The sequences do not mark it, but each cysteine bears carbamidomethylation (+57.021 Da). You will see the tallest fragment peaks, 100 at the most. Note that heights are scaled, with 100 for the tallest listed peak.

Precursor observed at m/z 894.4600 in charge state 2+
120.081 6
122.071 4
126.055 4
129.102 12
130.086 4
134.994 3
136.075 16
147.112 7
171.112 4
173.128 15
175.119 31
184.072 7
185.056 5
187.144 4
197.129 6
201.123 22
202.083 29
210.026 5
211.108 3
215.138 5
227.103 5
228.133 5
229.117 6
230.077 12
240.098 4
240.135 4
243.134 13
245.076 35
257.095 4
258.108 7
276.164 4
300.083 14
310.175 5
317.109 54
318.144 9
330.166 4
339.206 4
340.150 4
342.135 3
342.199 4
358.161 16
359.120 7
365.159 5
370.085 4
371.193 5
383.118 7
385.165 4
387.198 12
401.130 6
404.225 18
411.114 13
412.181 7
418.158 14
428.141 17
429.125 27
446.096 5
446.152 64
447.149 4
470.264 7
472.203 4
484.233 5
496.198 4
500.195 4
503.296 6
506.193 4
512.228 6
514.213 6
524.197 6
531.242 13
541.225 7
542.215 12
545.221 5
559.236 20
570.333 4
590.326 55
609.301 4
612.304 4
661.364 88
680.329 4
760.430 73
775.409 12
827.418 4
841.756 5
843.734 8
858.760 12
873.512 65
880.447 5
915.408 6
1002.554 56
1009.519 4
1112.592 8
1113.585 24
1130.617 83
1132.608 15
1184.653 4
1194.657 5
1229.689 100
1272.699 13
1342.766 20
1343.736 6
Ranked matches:
* SNDEIVQELVASVQTR, confident, 99%
Modified residues: none
Explained intensity: 74%
From protein: Dynein axonemal heavy chain 6 (DNAH6, Q9C0G6)
Neutral mass: 1786.905 Da
Residues the ladder does not order: S1-N2
Fragment matches: int. VA (171.112); y1 (175.119); b2-H2O (184.072); b2-NH3 (185.056); b2 (202.083); int. EI-CO (215.138); int. VQ (228.133); int. ND (230.077); int. QE-H2O (240.098); int. EI (243.134); int. DE (245.076); int. QE (258.108); y2 (276.164); b3-NH3 (300.083); b3 (317.109); int. DEI-H2O (340.150); int. DEI (358.161); int. NDE (359.120); int. QEL (371.193); y3-NH3 (387.198); y3 (404.225); a4 (418.158); b4-H2O (428.141); b4-NH3 (429.125); b4 (446.152); int. EIVQ (470.264); int. NDEI (472.203); y4 (503.296); a5 (531.242); b5-H2O (541.225); b5-NH3 (542.215); b5 (559.236); y5 (590.326); y6 (661.364); y7 (760.430); y8 (873.512); b8 (915.408); y9 (1002.554); y10-H2O (1112.592); y10-NH3 (1113.585); y10 (1130.617); y11 (1229.689); y12 (1342.766)

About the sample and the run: Biological source: Homo sapiens. Protease for the digest: trypsin. Ions fragmented via HCD.